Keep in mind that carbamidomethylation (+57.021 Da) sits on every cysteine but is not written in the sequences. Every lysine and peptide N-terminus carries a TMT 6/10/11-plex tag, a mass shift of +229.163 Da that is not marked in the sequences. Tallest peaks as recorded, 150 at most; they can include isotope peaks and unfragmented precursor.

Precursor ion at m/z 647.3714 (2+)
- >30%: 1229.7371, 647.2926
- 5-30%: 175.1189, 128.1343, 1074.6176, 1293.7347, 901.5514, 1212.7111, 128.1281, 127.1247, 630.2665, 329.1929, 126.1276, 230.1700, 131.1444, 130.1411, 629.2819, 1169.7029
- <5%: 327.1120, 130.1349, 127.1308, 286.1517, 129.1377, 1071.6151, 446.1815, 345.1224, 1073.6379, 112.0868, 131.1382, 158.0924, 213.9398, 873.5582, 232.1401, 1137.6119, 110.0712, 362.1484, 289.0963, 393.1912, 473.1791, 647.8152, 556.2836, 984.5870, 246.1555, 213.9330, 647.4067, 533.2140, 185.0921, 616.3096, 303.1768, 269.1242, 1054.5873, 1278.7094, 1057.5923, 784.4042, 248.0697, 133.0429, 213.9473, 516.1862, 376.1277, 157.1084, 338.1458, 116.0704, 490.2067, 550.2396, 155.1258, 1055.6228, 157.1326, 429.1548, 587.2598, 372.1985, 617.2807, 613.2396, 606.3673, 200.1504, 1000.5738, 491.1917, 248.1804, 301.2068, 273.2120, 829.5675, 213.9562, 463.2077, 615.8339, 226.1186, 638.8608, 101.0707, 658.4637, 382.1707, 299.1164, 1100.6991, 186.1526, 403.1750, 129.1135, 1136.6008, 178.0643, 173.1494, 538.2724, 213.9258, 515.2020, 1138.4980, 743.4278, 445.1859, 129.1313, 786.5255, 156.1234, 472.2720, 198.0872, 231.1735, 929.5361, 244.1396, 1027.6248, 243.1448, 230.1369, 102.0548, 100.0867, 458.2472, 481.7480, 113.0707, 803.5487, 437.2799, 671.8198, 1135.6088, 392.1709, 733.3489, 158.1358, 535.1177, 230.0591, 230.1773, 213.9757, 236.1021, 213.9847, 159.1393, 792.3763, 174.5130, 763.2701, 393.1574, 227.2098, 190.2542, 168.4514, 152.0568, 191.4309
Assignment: AKQDM[Oxidation]AR (prob. 0.90)
Modifications: oxidation on M5 | Chemical formula: C48[13C]8H98N14[15N]2O16S | Share of listed intensity explained: 34% | Bonds covered: 6 of 6 | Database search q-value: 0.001 | Order taken from the database: none
Labelled peaks: 175.12 is y1 +R, 246.16 is y2 +A, 393.19 is y3 +M[Oxidation], 301.21 is b1 +A, 658.46 is b2 +K, 786.53 is b3 +Q, 901.55 is b4 +D, 157.11 is y1-H2O, 158.09 is y1-NH3, 329.19 is y3-CH4SO, 490.21 is y4-H2O, 491.19 is y4-NH3, 929.54 is y6-CH4SO, 984.59 is b5-CH4SO, 1055.62 is b6-CH4SO, 273.21 is a1, 873.56 is a4, 638.86 is parent-NH3++, 1293.73 is parent, 101.07 is immonium Q, 112.09 is immonium R-NH3, 129.11 is immonium R, 230.17 is cleaved tag, 126.13 is reporter ion, 127.12 is reporter ion, 127.13 is reporter ion, 128.13 is reporter ion, 128.13 is reporter ion, 129.13 is reporter ion, 129.14 is reporter ion, 130.13 is reporter ion, 130.14 is reporter ion, 131.14 is reporter ion, 131.14 is reporter ion, 231.17 is cleaved tag M+1

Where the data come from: The origin of the sample is Homo sapiens. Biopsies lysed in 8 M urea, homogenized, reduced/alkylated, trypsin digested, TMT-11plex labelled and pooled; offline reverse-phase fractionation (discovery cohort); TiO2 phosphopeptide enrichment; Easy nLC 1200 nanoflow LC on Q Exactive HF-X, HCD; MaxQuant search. Digest: trypsin. Spectra from Q Exactive HF-X. Fragment m/z values are singly charged equivalents where a charge could be assigned, and as recorded otherwise.